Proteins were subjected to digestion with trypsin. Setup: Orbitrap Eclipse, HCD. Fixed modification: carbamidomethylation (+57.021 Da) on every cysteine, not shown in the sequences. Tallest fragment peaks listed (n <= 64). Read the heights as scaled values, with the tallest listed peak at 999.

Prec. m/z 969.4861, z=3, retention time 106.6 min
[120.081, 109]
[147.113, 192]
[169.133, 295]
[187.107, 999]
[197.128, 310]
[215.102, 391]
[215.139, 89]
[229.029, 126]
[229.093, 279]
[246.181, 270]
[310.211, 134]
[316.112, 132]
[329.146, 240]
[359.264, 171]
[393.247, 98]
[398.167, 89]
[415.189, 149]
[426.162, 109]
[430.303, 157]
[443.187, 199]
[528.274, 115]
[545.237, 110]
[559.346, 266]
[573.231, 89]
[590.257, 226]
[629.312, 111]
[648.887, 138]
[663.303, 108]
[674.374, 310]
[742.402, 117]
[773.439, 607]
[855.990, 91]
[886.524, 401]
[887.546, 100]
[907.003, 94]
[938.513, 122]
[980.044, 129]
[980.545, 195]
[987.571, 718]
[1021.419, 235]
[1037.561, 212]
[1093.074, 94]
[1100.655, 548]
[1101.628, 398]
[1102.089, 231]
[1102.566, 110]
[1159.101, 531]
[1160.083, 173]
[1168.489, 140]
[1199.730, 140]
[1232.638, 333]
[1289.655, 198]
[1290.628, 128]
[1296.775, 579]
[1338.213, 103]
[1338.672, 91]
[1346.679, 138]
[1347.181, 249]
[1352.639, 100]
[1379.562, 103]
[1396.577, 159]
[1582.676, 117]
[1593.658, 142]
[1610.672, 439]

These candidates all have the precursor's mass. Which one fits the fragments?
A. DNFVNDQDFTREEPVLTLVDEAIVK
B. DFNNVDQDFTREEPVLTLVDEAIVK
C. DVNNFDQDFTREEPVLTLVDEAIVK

C
Matched b and y ions stand at 19 for A, 19 for B and 25 for C.

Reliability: 0.99
What each peak is: 147.113 [y1+], 246.181 [y2+], 359.264 [y3+], 430.303 [y4+], 559.346 [y5+], 674.374 [y6+], 773.439 [y7+], 886.524 [y8+], 987.571 [y9+], 1100.655 [y10+], 1199.730 [y11+], 1296.775 [y12+], 648.887 [y12++], 855.990 [y15++], 980.044 [y17++], 1037.561 [y18++], 1159.101 [y20++], 1232.638 [y21++], 1289.655 [y22++], 1346.679 [y23++], 215.102 [b2+], 329.146 [b3+], 443.187 [b4+], 590.257 [b5+], 1610.672 [b13+], 1093.074 [y19-NH3++], 426.162 [b4-NH3+], 573.231 [b5-NH3+], 1593.658 [b13-NH3+], 187.107 [a2+], 1582.676 [a13+], 169.133 [int(PV-CO)], 197.128 [int(PV)], 215.139 [int(LT)], 229.093 [int(NN)], 310.211 [int(PVL)], 316.112 [int(DEA)], 120.081 [imm. F], 980.545 [y17++ isotope], 1347.181 [y23++ isotope]